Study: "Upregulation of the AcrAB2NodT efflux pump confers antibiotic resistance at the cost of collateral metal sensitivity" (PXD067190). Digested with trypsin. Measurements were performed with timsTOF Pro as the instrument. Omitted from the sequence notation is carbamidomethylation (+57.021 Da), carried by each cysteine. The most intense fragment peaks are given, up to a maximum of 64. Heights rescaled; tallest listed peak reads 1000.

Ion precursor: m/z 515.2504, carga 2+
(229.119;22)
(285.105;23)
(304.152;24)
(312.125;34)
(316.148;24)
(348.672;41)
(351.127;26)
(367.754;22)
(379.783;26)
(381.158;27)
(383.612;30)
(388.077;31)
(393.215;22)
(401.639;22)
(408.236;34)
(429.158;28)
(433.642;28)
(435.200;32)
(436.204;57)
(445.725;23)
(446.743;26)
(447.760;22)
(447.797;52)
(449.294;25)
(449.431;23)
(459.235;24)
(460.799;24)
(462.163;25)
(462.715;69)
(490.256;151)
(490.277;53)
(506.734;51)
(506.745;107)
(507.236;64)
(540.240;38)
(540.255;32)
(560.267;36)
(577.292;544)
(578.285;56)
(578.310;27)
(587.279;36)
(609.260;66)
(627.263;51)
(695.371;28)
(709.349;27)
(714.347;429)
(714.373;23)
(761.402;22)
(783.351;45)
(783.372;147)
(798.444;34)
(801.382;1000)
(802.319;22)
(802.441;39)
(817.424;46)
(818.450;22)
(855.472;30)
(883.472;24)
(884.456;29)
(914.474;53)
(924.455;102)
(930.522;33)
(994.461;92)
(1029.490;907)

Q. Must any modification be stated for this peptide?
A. No.

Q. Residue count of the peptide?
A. Its length is 9 residues.

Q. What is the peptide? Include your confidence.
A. DISHSSVER (confidence 99%)

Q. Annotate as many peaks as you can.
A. 229.119 b2, 316.148 b3, 348.672 y6-H2O^2, 435.200 b4-H2O, 490.256 y4, 506.734 precursor-NH3^2, 507.236 precursor-NH3^2 M+1, 540.240 b5, 560.267 y5-NH3, 577.292 y5, 609.260 b6-H2O, 627.263 b6, 714.347 y6, 783.372 y7-H2O, 801.382 y7, 914.474 y8, 1029.490 precursor